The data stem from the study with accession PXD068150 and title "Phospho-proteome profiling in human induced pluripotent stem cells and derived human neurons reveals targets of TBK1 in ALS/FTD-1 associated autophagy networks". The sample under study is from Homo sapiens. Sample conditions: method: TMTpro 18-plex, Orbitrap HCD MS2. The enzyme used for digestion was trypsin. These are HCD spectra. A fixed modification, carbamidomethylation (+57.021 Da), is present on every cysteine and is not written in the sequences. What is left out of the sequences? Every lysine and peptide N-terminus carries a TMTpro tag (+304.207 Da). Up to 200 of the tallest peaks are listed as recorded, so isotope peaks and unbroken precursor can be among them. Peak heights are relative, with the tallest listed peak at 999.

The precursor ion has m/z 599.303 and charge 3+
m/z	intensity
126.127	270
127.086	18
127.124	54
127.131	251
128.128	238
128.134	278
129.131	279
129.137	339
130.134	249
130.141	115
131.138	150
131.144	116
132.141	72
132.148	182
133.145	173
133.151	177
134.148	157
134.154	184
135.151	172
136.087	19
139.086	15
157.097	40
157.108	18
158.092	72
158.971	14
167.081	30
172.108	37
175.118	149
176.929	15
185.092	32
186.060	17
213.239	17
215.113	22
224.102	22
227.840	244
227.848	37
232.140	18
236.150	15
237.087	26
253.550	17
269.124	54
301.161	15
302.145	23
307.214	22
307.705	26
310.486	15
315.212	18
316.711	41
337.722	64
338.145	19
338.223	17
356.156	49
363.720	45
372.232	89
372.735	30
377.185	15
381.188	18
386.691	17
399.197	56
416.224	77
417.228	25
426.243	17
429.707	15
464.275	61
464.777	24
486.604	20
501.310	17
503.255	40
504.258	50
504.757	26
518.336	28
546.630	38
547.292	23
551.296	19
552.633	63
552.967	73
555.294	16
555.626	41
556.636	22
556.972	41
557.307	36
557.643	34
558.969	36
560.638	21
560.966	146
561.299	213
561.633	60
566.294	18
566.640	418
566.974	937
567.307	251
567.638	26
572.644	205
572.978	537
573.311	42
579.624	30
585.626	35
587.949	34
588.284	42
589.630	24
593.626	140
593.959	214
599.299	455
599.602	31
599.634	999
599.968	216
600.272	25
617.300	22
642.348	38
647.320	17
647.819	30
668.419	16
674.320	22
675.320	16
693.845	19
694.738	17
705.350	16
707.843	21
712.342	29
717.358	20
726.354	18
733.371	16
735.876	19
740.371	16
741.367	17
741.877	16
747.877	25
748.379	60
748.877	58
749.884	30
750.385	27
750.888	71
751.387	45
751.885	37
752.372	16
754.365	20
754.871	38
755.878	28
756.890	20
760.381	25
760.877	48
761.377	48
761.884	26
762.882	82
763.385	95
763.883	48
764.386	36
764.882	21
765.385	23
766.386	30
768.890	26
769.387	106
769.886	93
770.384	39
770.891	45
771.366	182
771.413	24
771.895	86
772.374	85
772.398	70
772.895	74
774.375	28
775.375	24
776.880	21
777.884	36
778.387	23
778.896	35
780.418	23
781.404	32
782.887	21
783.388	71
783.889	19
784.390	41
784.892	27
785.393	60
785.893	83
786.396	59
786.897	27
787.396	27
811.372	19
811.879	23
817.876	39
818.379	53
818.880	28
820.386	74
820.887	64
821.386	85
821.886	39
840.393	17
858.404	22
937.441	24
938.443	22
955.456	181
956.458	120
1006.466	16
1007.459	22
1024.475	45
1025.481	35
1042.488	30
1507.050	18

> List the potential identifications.
GRRS(+79.97)PSPGNSPSGR, almost certain, 99%

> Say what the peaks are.
ion	m/z
tag reporter	126.127
tag reporter	127.124
tag reporter	127.131
tag reporter	128.128
tag reporter	128.134
tag reporter	129.131
tag reporter	129.137
tag reporter	130.134
tag reporter	130.141
tag reporter	131.138
tag reporter	131.144
tag reporter	132.141
tag reporter	132.148
tag reporter	133.145
tag reporter	133.151
tag reporter	134.148
tag reporter	134.154
tag reporter	135.151
y1-H2O+	157.108
y1-NH3+	158.092
y1+	175.118
y2-NH3+	215.113
y2+	232.140
PGN internal	269.124
y3-H2O+	301.161
y3-NH3+	302.145
b3++	337.722
b3++ 13C	338.223
SPGN internal	356.156
b4-H3PO4++	372.232
b4-H3PO4++ 13C	372.735
y8-H2O++	377.185
y4-NH3+	399.197
y4+	416.224
y4+ 13C	417.228
y9++	429.707
b6-H3PO4++	464.275
b6-H3PO4++ 13C	464.777
b2-NH3+	501.310
y5+	503.255
b6-H2O++	504.258
b6-H2O++ 13C	504.757
b2+	518.336
parent-H3PO4+++	566.640
parent-NH3+++	593.626
parent-NH3+++ 13C	593.959
parent+++	599.299
y6+	617.300
b9++	647.320
y7+	674.320
y7+ 13C	675.320
y8+	771.366
y8+ 13C	772.374
b12++	782.887
y9-H2O+	840.393
y9+	858.404
y10-H2O+	937.441
y10-H2O+ 13C	938.443
y10+	955.456
y10+ 13C	956.458
y11-H3PO4+	1024.475
y11-H3PO4+ 13C	1025.481